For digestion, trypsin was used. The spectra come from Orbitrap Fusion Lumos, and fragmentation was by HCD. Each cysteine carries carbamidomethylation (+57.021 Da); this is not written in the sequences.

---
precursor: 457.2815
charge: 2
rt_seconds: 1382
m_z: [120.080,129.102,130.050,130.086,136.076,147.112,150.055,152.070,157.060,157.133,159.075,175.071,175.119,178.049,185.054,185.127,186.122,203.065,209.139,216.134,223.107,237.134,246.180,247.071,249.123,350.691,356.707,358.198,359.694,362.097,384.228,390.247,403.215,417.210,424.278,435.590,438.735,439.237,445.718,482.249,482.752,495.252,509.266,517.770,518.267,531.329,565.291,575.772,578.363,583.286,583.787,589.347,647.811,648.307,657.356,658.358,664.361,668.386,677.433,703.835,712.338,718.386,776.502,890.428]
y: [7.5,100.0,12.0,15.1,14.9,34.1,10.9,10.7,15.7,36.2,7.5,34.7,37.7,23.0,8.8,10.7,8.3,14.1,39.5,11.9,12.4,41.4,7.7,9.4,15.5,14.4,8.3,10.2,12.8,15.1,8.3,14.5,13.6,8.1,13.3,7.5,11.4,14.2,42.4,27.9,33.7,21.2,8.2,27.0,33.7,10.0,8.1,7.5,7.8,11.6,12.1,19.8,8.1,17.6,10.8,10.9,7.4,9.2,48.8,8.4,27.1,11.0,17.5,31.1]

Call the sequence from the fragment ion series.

The precursor sits at m/z 457.2815 with charge 2+, so the neutral mass is 912.548 Da.

With water plus a proton (19.018) as the starting point, the y ladder from the C-terminus reads:
y1 147.112: +128.094 = K
y2 246.180: +99.068 = V
y 578.363: +332.183 = a stretch of undetermined residues
y 677.433: +99.070 = V
y 776.502: +99.069 = V
Last y ion to MH+: 137.05 = H

Reading the b ions from the N-terminus, with a proton (1.007) as the start:
b2 237.134: +236.127 = a gap consistent with H + V
b 668.386: +431.252 = a stretch of undetermined residues
Taking water and the last b ion from MH+ leaves 227.16 = a gap consistent with K + V

The steps fix HVV<332.183>VK, where a mass stands for residues that they leave open.

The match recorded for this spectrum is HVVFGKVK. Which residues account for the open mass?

332.183 Da is FGK, whose residues add up to 332.185.
Peptide mass: 912.555 Da (calculated).

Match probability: 0.99
Peaks accounted for: 120.080 -> immonium F | 129.102 -> y1-H2O | 130.086 -> y1-NH3 | 147.112 -> y1 | 209.139 -> a2 | 237.134 -> b2 | 246.180 -> y2 | 384.228 -> b7²⁺ | 578.363 -> y5 | 668.386 -> b6 | 677.433 -> y6 | 776.502 -> y7